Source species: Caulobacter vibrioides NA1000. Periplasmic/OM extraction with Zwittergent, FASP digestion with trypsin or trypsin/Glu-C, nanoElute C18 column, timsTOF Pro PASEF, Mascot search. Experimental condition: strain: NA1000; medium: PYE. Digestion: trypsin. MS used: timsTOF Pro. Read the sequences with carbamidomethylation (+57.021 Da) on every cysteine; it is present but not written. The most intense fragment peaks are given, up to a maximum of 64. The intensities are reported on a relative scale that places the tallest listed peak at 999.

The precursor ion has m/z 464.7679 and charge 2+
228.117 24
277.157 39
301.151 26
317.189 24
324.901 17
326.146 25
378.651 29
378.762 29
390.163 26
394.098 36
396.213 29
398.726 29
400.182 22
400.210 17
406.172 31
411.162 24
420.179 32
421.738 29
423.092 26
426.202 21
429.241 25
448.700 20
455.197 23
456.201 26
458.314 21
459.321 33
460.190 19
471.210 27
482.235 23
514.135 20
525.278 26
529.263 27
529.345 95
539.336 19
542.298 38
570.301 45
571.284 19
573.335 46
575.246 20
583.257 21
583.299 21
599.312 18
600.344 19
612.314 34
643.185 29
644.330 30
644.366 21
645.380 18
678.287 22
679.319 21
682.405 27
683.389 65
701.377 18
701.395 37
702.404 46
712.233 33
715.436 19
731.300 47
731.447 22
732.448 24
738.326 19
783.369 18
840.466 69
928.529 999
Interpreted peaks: 458.314 y4+ | 529.345 y5+ | 570.301 b6+ | 644.366 y6+ | 683.389 b7+ | 701.395 y7+ | 840.466 y8-NH3+ | 928.529 p+
Plausible peptides:
  ARGDAVIAR | 0.90
Molecular formula: C38H69N15O12; Calculated monoisotopic mass: 927.5250 Da; Error: -4.1 ppm; Bonds covered: 6 of 8; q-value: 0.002; Observed mass: 927.521 Da; Order not shown by the fragments: A1-R2, A8-R9